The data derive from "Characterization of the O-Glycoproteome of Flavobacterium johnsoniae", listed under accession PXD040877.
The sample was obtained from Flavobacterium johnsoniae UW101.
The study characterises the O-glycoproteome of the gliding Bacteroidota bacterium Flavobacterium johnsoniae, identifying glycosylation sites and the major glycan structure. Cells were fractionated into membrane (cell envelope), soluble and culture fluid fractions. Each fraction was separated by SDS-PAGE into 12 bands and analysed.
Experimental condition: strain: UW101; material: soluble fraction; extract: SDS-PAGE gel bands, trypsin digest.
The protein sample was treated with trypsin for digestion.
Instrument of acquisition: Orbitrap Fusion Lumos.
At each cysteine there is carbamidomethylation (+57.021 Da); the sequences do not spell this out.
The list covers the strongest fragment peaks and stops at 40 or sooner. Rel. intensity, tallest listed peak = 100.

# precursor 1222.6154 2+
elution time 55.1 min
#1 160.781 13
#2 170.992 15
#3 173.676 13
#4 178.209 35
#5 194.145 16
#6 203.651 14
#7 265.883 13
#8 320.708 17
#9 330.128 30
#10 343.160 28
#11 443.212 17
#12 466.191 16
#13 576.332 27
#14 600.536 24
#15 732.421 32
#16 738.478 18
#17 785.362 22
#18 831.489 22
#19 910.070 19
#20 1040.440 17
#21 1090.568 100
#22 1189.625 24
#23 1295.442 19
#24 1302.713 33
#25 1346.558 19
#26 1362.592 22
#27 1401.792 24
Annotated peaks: 576.332 (y5), 732.421 (y7), 831.489 (y8), 1090.568 (y11), 1189.625 (y12), 1302.713 (y13), 1401.792 (y14), 330.128 (b3), 443.212 (b4), 785.362 (b7), 343.160 (internal LDN)
Proposed peptide: DDVLDNLEEVLVGSDVGVNTTLK
Est. probability: 0.90
Mods: none
Elemental formula: C104H174N26O41
Calculated monoisotopic mass: 2443.2330 Da
Bond coverage: 10 of 22
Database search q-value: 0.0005
Protein: Signal recognition particle receptor FtsY (ftsY, A5F9Y8)
Location: 43-65
Order not shown by the fragments: D1-V3, D5-L7, G13-D15, G17-V18, N19-K23